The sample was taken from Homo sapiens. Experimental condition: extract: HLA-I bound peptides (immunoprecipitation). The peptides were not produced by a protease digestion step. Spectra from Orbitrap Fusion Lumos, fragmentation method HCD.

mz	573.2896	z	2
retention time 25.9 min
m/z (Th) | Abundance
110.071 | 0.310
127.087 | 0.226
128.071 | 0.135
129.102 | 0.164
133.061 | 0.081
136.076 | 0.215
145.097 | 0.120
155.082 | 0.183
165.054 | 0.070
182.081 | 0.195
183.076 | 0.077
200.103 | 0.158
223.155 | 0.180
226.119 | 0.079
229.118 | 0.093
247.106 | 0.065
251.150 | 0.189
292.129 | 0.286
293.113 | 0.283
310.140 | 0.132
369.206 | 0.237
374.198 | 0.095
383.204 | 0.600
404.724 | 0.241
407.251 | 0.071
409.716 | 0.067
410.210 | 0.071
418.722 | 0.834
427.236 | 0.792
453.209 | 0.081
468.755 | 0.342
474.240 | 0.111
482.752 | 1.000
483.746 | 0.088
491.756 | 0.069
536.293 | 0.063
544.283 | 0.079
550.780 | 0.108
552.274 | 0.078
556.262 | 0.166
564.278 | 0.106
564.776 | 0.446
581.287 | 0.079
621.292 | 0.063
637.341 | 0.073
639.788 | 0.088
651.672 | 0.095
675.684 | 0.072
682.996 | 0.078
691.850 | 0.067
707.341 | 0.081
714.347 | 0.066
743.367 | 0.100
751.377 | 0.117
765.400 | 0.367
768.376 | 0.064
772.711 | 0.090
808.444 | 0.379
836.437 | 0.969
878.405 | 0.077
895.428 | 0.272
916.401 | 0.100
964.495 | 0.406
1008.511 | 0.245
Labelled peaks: y1 (182.081), y2 (310.140), y7 (895.428), y8 (1008.511), b2 (251.150), b3 (407.251), b4 (536.293), b5 (637.341), b6 (765.400), b6^2 (383.204), b7 (836.437), b7^2 (418.722), b8 (964.495), b8^2 (482.752), y2-18 (292.129), y2-17 (293.113), y7-17 (878.405), b6-18^2 (374.198), b7-18^2 (409.716), b7-17^2 (410.210), b8-17^2 (474.240), a2 (223.155), a7 (808.444), parent-18^2 (564.278), parent-17^2 (564.776), int(QA) (200.103), H immonium (110.071), Y immonium (136.076)
Suggested sequence: HLRETQAQY
Assignment confidence: near certain
Alternatives: none close
Modified residues: none | Share of listed intensity explained: 63% | Source protein: Neurabin-2 (PPP1R9B, Q96SB3) | Species: Homo sapiens | Residues whose order the peaks leave open: none